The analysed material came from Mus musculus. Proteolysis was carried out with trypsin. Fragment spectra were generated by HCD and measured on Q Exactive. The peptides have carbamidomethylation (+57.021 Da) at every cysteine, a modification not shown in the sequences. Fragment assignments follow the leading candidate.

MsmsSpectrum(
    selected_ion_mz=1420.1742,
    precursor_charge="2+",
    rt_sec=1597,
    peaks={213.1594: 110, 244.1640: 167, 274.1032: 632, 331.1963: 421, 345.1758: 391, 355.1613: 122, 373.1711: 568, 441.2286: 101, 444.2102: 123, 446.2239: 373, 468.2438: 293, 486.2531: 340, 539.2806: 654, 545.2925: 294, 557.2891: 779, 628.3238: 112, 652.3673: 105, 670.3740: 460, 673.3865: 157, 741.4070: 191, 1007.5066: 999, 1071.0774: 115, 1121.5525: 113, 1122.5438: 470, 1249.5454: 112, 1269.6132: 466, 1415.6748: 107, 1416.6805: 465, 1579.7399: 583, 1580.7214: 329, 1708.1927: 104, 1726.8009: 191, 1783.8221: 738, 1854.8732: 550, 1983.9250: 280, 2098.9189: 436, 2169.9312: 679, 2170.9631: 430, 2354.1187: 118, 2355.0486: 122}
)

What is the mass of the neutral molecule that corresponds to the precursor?
Computed: 2838.334 Da. Method: (m/z − 1.00728) × 2.

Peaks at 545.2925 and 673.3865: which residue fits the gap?
The two peaks differ by 128.0940; this matches lysine (K), residue mass 128.0950.

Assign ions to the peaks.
{"213.1594": "int. VL", "244.1640": "y2", "274.1032": "b3", "331.1963": "y3", "345.1758": "a4", "355.1613": "b4-H2O", "373.1711": "b4", "446.2239": "y4", "468.2438": "b5-H2O", "486.2531": "b5", "539.2806": "b6-H2O", "545.2925": "y5", "557.2891": "b6", "652.3673": "b7-H2O", "670.3740": "b7", "673.3865": "y6", "741.4070": "b8", "1007.5066": "y9", "1122.5438": "y10", "1269.6132": "y11", "1416.6805": "y12", "1579.7399": "y13", "1726.8009": "y14", "1783.8221": "y15", "1854.8732": "y16", "1983.9250": "y17", "2098.9189": "y18", "2354.1187": "y21"}

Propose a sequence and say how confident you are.
SADVLALADEAGFYFFN[Deamidated]GNYKVDSPK (0.98)